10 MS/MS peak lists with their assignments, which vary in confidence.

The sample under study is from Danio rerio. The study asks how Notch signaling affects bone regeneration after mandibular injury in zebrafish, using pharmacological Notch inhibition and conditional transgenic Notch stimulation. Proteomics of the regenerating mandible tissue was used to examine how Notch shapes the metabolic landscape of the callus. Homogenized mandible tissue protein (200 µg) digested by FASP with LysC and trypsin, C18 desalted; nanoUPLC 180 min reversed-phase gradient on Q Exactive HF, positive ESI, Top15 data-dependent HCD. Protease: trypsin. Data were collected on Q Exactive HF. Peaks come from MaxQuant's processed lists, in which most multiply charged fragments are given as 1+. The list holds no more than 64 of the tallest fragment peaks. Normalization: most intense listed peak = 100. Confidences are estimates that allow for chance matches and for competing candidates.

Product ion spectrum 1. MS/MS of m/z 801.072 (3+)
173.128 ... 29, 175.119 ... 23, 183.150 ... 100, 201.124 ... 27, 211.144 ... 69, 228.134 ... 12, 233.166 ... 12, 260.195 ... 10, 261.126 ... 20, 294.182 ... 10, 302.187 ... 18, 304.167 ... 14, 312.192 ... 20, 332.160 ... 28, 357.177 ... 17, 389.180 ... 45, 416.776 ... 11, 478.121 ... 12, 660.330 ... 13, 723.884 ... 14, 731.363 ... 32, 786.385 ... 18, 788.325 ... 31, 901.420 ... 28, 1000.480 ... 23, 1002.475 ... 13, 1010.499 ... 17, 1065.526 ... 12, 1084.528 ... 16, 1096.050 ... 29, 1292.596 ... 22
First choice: PLTAGTVDQLLYEVIHEAM(ox)ER [strong]
Calculated mass: 2400.1995 Da
Bonds covered: 6 of 20
Protein match: Glycogen debranching enzyme isoform X2 (agla, A0AC58H2E3)
Position in protein: 1191-1211
Residues the ladder does not order: P1-L2, A4-L11, Y12-E13, I15-E20
Ion assignments: 173.128 int(TV-CO); 175.119 y1; 183.150 a2; 201.124 int(TV); 211.144 b2; 294.182 b3-H2O; 312.192 b3; 357.177 int(DQL); 901.420 y7; 1000.480 y8; 1065.526 y9-CH4SO; 1292.596 y10

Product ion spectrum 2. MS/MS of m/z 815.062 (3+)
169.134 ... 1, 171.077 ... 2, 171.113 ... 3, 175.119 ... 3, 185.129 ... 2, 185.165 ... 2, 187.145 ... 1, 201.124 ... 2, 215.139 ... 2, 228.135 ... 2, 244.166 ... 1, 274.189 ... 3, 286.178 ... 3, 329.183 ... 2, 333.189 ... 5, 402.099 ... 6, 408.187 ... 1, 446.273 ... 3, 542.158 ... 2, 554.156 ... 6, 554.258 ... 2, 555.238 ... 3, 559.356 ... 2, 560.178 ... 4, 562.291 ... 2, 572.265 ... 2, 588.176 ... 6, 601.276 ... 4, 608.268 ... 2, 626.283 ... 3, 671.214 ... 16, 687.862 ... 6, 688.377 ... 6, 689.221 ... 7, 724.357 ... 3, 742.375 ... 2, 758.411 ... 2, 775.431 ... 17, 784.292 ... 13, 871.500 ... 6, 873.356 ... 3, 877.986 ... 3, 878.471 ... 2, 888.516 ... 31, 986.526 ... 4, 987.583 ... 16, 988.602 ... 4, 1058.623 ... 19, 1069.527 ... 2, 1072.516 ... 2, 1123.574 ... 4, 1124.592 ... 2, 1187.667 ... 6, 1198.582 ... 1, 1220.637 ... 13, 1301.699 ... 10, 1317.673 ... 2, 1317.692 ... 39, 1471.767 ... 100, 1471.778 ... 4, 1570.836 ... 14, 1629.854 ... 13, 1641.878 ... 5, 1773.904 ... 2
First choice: C(pyrocam)EEWTIAVPGPPHDLQVQEVR [moderate]
Ion assignments: 171.113 int(AV); 175.119 y1; 185.129 int(IA); 187.145 int(TI-CO); 215.139 int(TI); 228.135 int(QV); 274.189 y2; 286.178 int(TIA); 402.099 b3; 560.178 a4; 562.291 y9++; 588.176 b4; 601.276 int(PGPPHD); 671.214 b5-H2O; 687.862 y12++; 689.221 b5; 758.411 y6; 784.292 b6-H2O; 871.500 y7; 873.356 b7; 877.986 y16++; 986.526 y8; 1123.574 y9; 1220.637 y10; 1317.692 y11; 1471.767 y13; 1570.836 y14; 1641.878 y15

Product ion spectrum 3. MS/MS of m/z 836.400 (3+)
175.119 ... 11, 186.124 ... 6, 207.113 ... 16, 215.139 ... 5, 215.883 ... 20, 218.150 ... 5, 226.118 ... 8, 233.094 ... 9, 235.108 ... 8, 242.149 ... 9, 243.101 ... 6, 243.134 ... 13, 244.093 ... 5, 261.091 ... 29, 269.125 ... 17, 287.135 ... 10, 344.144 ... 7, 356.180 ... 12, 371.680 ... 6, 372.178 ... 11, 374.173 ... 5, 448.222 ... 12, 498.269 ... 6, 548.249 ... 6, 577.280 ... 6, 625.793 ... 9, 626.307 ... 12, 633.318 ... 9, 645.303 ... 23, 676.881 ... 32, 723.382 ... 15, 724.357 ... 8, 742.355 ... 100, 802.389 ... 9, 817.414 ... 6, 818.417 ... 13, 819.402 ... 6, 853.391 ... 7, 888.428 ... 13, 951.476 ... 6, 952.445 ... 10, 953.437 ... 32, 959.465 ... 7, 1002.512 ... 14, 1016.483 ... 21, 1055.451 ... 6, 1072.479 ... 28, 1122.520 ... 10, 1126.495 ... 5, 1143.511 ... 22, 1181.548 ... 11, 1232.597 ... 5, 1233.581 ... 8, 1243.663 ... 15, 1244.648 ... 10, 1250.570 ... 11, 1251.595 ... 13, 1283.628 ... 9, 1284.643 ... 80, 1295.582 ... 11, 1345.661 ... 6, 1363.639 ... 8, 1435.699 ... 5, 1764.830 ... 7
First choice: AYSSTIHSFQQIASNEPPPSGC(cam)K isolated at M+1 [strong]
Calculated mass: 2505.1594 Da
Bonds covered: 8 of 22
Protein match: UDP-glucose ceramide glucosyltransferase-like 1 (uggt1, A0A8M9QEQ5)
Position in protein: 119-141
Residues the ladder does not order: A1-Y2, S3-Q10, S14-E16, P19-K23
Ion assignments: 207.113 a2; 235.108 b2; 371.680 y7++; 372.178 y7++ iso1; 548.249 y5; 625.793 b11++; 645.303 y6; 742.355 y7; 853.391 y8-H2O; 1055.451 y10-NH3; 1072.479 y10; 1122.520 b10; 1143.511 y11; 1250.570 b11; 1345.661 b12-H2O; 1764.830 b16

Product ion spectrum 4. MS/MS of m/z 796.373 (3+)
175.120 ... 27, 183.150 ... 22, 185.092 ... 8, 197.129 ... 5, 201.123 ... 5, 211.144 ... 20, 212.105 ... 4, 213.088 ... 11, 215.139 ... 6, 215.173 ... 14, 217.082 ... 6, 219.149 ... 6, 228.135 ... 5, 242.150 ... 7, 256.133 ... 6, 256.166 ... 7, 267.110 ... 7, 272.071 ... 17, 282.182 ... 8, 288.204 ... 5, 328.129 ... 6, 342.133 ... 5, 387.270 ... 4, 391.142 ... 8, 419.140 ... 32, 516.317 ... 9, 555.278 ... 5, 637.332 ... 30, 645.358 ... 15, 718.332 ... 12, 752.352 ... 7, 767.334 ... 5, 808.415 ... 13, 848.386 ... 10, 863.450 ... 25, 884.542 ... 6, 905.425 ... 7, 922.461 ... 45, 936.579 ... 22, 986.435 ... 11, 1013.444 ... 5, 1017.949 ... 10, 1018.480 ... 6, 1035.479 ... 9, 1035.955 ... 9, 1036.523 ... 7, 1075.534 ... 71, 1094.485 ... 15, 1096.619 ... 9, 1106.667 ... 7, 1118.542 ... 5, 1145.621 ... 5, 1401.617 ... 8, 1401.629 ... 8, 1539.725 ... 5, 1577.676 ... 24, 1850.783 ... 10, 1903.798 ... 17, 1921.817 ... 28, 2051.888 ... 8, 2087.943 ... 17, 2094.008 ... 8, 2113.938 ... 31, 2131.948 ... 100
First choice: HEMVVYEAASAIVHMPNC(cam)TAR isolated at M+1 [weak]; or NEGENTADTHESPSRSMKLQR [very weak]
Ion assignments (top candidate): 175.120 y1; 267.110 b2; 718.332 y6; 986.435 y8

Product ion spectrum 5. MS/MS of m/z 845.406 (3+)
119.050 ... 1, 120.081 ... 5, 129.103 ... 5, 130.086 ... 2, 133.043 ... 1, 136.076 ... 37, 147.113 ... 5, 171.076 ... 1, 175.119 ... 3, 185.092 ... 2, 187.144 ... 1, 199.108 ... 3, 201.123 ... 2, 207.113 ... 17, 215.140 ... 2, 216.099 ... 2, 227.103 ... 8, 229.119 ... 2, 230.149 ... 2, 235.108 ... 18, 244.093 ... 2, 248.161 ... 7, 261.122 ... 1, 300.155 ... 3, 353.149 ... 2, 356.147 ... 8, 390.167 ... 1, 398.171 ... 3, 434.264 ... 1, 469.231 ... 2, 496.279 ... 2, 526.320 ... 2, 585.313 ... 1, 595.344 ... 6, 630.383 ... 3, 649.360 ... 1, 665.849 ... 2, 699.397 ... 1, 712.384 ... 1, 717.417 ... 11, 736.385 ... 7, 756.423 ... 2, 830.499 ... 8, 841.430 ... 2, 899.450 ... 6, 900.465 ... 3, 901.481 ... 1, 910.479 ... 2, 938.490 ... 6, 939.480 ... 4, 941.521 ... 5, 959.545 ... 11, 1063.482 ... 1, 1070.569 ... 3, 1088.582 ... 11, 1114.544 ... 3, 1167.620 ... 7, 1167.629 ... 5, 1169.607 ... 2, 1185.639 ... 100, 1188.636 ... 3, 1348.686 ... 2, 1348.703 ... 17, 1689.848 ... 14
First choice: EGIITIESQDGGSMSQYSSQSVTK isolated at M+2 [strong]
Calculated mass: 2531.1697 Da
Bonds covered: 9 of 23
Protein match: Integrin beta-4 isoform X1 (itgb4, A0AC58G6C8)
Position in protein: 1885-1908
Residues the ladder does not order: E1-I3, I4-E7, S8-M14, S15-Q16, S19-Q20, S21-V22
Ion assignments: 129.103 y1-H2O; 130.086 y1-NH3; 136.076 immonium Y; 147.113 y1; 230.149 y2-H2O; 248.161 y2; 300.155 b3; 434.264 y4; 496.279 b5-H2O; 649.360 y6; 736.385 y7; 756.423 b7; 899.450 y8; 1114.544 y10

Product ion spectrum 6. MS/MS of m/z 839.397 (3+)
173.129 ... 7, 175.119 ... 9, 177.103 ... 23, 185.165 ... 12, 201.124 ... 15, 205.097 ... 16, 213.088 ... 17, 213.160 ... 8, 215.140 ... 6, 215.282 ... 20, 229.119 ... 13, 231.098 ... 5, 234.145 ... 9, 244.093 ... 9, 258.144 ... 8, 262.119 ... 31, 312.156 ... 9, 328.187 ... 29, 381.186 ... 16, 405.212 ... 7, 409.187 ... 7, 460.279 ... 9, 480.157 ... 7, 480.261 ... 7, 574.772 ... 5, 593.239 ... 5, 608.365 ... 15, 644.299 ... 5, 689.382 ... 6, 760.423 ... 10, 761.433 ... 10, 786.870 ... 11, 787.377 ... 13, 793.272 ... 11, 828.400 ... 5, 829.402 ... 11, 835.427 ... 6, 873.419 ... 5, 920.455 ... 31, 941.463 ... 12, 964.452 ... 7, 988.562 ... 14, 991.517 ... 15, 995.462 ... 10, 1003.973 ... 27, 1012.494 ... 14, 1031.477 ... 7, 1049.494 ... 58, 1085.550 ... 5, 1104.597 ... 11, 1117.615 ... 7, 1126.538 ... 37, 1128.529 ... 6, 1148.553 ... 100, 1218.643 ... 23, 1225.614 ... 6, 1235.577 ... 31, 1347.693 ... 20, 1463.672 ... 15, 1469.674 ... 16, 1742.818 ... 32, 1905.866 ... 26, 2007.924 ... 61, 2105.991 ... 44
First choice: GFGFVTYSSVDEVNASMDARPHK isolated at M+2 [very strong]
Calculated mass: 2513.1645 Da
Bonds covered: 13 of 22
Protein match: Heterogeneous nuclear ribonucleoprotein A1 (hnrnpa1b, Q803K3)
Position in protein: 75-97
Residues the ladder does not order: G1-F2, S9-V10, D11-E12, S16-D18, A19-K23
Ion assignments: 177.103 a2; 205.097 b2; 262.119 b3; 405.212 int(GFVT); 409.187 b4; 608.365 y5; 828.400 y15++; 941.463 y8; 995.462 y9-NH3; 1003.973 y18++; 1012.494 y9; 1126.538 y10; 1225.614 y11; 1469.674 y13; 1742.818 y16; 1905.866 y17; 2105.991 y19

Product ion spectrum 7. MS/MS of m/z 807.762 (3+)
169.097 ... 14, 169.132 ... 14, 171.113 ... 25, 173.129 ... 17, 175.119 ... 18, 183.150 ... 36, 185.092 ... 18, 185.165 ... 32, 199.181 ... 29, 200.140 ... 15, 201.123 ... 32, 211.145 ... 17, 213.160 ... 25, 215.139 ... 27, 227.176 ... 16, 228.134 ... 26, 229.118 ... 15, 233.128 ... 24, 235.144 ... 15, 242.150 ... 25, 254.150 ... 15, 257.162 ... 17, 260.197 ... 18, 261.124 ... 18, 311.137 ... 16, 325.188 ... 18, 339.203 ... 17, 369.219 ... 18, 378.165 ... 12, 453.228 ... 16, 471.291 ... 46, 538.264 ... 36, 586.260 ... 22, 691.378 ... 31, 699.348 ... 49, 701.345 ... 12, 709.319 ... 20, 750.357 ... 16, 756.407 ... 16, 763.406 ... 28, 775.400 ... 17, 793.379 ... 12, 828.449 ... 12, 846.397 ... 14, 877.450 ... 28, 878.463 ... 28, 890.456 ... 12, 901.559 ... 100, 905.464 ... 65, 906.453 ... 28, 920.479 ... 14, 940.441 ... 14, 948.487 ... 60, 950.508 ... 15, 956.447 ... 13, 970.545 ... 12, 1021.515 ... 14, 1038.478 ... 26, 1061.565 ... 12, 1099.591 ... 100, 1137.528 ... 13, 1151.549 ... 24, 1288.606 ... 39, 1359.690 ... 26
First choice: ASINMLRIAEPYIAWGYPNLK isolated at M+1 [strong]
Calculated mass: 2419.2722 Da
Bonds covered: 8 of 20
Protein match: Large ribosomal subunit protein uL30 (rpl7, Q6Q417)
Position in protein: 126-146
Residues the ladder does not order: A1-A9, P11-Y12, G16-Y17, P18-N19, L20-K21
Ion assignments: 254.150 b3-H2O; 260.197 y2; 325.188 int(PNL); 471.291 y4; 691.378 y6; 763.406 b14-H2O++; 877.450 y7; 948.487 y8; 970.545 b9; 1061.565 y9; 1099.591 b10; 1359.690 b12

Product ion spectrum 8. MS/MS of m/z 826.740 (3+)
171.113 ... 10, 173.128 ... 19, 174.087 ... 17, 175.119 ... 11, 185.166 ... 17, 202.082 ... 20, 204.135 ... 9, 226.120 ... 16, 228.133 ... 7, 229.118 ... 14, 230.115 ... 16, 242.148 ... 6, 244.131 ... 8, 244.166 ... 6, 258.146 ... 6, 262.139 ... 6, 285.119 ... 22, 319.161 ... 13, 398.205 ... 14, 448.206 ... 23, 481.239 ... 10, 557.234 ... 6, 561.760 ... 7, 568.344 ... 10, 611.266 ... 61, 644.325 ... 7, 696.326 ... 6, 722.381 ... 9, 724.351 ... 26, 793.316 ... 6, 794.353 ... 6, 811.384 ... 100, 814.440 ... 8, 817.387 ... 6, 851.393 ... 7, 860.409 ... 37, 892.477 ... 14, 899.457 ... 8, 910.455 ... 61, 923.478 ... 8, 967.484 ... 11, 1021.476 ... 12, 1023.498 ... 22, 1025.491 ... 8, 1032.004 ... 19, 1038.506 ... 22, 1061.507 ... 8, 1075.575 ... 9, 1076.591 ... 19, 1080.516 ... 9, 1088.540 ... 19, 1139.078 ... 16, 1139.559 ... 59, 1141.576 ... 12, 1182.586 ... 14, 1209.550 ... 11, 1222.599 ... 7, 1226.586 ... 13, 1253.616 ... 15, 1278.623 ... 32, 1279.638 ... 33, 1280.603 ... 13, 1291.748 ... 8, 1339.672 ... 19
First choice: NSTLETLHQ(deam)NSITQVSIYEGDK [moderate]; or NSTLETLHQN(deam)SITQVSIYEGDK [very weak]
Protein match: Actin-related protein 2/3 complex subunit (arpc1a, Q7ZUQ0)
Position in protein: 316-337
Ion assignments (top candidate): 174.087 a2; 202.082 b2; 228.133 int(QV); 230.115 int(TQ); 244.131 y2-H2O; 262.139 y2; 285.119 b3-H2O; 319.161 y3; 398.205 b4-H2O; 448.206 y4; 481.239 int(ETLH); 561.760 b10-NH3++; 611.266 y5; 724.351 y6; 794.353 y7-NH3; 811.384 y7; 860.409 y15++; 910.455 y8; 967.484 y17++; 1021.476 y9-NH3; 1023.498 y18-NH3++; 1025.491 b9; 1032.004 y18++; 1038.506 y9; 1080.516 b19++; 1088.540 y19++; 1139.078 y20++; 1139.559 y10; 1182.586 y21++; 1209.550 b11-NH3; 1226.586 b11; 1339.672 b12

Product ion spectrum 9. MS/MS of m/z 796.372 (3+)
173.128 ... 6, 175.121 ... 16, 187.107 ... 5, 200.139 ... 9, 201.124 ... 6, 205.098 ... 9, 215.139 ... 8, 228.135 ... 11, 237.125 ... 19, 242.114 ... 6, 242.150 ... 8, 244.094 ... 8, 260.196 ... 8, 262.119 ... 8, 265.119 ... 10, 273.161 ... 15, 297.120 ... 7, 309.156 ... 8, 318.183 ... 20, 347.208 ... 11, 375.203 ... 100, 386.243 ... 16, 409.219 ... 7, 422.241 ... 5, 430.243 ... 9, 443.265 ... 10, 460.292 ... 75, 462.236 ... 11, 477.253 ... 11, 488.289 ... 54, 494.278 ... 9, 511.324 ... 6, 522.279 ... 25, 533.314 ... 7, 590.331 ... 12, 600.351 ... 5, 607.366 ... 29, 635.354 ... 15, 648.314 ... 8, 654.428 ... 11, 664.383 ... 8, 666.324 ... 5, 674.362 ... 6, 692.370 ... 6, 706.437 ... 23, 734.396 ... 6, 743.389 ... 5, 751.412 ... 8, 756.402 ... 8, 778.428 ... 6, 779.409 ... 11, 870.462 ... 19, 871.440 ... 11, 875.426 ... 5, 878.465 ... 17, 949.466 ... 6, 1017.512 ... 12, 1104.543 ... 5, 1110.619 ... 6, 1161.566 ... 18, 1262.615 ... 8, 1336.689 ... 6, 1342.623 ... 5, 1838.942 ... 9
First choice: TYAGMN(deam)GVSLETGSFNSFIAYR isolated at M+1 [strong]
Calculated mass: 2385.0947 Da
Bonds covered: 8 of 21
Protein match: Collagen alpha-1(XII) chain (col12a1a, A0AB32TBL0)
Position in protein: 2534-2555
Residues the ladder does not order: T1-Y2, A3-E11, F15-N16, S17-I19, A20-Y21
Ion assignments: 175.121 y1; 237.125 a2; 265.119 b2; 409.219 y3; 756.402 y6; 1017.512 y8; 1104.543 y9; 1161.566 y10; 1262.615 y11

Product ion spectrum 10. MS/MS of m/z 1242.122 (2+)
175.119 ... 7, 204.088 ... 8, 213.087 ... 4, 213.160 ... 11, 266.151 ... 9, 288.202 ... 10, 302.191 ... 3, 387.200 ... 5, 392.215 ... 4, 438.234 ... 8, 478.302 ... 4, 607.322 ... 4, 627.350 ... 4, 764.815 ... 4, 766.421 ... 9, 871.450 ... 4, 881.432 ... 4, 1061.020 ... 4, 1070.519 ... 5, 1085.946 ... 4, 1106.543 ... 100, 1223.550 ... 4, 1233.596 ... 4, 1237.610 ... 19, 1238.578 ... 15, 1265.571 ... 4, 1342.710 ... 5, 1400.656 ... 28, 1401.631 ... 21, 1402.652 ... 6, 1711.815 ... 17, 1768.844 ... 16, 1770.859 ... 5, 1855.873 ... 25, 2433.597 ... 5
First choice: IVMPSVSGPTIYMPGADFNLTGSK isolated at M+1 [strong]
Calculated mass: 2481.2284 Da
Bonds covered: 10 of 23
Protein match: AHNAK nucleoprotein (ahnak, F1QZ50)
Position in protein: 814-837
Residues the ladder does not order: I1-V2, M3-V6, P9-I11, P14-A16, F18-L20, T21-K24
Ion assignments: 213.160 b2; 392.215 y4; 627.350 b6; 766.421 y7; 881.432 y8; 1061.020 y21-H2O++; 1106.543 y11; 1237.610 y12; 1400.656 y13; 1711.815 y16; 1768.844 y17; 1855.873 y18